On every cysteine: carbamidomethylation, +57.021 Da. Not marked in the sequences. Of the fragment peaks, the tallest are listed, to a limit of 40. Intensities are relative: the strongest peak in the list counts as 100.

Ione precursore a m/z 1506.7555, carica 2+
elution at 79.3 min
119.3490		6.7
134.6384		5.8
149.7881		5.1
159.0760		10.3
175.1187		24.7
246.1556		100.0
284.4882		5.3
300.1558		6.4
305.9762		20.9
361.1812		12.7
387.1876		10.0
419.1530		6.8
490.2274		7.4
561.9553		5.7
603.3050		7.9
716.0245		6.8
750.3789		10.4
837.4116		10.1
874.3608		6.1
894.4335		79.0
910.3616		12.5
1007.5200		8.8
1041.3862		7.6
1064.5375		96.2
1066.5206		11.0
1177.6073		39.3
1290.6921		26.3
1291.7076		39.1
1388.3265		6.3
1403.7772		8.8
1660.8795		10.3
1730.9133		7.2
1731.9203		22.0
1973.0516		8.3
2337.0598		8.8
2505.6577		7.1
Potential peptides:
1. SAIDYSDSAMLQAQQLLLGLGSFLEDAR | 99%
Elemental formula: C131H210N34O45S; Calculated mass: 3011.4910 Da; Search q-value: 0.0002; Protein: Probable cysteine--tRNA ligase, mitochondrial (CARS2, Q9HA77); Residues: 351-378; Protein's organism: Homo sapiens; Order not fixed by the main ion series: S1-A2, I3-D4, Y5-A9, M10-Q12, A13-Q15
Annotation:
* 159.0760 = b2
* 175.1187 = y1
* 246.1556 = y2
* 300.1558 = internal-AID
* 361.1812 = y3
* 387.1876 = b4
* 490.2274 = y4
* 603.3050 = y5
* 750.3789 = y6
* 837.4116 = y7
* 894.4335 = y8
* 910.3616 = b9
* 1007.5200 = y9
* 1064.5375 = y10
* 1177.6073 = y11
* 1290.6921 = y12
* 1403.7772 = y13
* 1730.9133 = y16

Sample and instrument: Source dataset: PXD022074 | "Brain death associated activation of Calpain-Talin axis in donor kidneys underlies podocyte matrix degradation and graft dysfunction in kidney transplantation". Sample species: Homo sapiens. The sample: run type: fraction series; material: kidney cortex biopsy, pooled; fraction: gel slice 13. Digestion protease: trypsin. The data come from Q Exactive HF.